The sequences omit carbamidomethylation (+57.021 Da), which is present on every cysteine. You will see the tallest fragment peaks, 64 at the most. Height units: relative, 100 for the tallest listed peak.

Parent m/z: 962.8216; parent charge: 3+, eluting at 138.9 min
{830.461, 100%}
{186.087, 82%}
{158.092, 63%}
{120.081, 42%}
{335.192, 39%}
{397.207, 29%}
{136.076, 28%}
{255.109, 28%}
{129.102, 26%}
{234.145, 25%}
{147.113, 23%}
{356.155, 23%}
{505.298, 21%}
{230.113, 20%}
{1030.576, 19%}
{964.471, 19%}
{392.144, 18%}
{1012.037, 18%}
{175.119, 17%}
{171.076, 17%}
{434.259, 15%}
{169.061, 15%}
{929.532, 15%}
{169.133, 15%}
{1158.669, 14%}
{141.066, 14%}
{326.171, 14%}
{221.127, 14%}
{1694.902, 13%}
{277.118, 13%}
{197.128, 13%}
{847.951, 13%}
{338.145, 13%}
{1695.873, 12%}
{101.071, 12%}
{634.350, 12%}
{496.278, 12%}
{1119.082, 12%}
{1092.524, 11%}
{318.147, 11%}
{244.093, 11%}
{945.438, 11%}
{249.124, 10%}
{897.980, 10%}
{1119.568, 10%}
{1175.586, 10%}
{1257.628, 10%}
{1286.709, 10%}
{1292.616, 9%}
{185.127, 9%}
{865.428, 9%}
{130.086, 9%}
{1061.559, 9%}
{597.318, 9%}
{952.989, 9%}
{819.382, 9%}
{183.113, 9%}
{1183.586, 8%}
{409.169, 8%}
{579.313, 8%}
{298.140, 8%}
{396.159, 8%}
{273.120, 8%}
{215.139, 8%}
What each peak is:
147.113: y1
234.145: y2
335.192: y3
434.259: y4
505.298: y5
830.461: y8
929.532: y9
1030.576: y10
1158.669: y11
1694.902: y16
847.951: y16++
1012.037: y19++
1061.559: y20++
1119.082: y21++
186.087: b2
273.120: b3
129.102: y1-H2O
130.086: y1-NH3
952.989: y18-NH3++
169.061: b2-NH3
255.109: b3-H2O
356.155: b4-H2O
158.092: a2
169.133: internal VP-CO
197.128: internal VP
221.127: internal TF-CO
230.113: internal TQ
249.124: internal TF
277.118: internal FE
326.171: internal PVE
392.144: internal FED
397.207: internal PVEA
409.169: internal SSAY
496.278: internal PVEAV
101.071: imm. Q
120.081: imm. F
136.076: imm. Y
Best candidate: NASTFEDVTQVSSAYQKTVPVEAVTSK
How sure: very high, 99%
Molecular formula: C125H200N32O46; Theoretical neutral mass: 2885.4294 Da; Mass error: +4.7 ppm; Cleavages seen: 15 of 26; Protein match: Src substrate cortactin (CTTN, Q14247); Protein positions: 320-346; Protein's organism: Homo sapiens; Residues the ladder does not order: N1-A2, T4-E6, T9-V11, S12-Q16, P20-E22

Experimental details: The sample was sourced from Homo sapiens. The sample: material: breast tumour tissue (FFPE) spiked with super-SILAC mix. Protease: trypsin. Fragmentation used: HCD.